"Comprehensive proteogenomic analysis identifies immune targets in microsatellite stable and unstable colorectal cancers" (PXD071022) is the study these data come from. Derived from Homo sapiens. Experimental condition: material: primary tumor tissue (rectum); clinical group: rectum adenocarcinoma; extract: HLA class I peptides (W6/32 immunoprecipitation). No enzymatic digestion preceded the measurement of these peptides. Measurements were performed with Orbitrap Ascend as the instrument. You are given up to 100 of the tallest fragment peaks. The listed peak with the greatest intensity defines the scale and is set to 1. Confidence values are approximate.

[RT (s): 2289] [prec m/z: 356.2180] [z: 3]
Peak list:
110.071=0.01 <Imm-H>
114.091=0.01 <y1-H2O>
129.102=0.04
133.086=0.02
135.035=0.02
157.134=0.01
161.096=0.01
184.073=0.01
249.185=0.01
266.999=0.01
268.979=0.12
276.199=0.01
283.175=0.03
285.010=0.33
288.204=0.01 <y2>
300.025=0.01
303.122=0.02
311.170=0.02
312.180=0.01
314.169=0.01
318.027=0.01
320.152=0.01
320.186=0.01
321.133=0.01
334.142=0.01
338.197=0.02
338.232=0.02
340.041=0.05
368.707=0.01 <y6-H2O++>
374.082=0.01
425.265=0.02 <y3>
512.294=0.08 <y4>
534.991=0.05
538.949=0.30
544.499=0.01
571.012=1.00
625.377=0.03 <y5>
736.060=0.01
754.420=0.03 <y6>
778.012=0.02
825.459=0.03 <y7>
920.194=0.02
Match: KLAEISHRL
Match probability: 90%
Other contenders: none
Elemental formula: C47H83N15O13 | Precursor mass error: +2.5 ppm | Order not shown by the fragments: K1-L2, R8-L9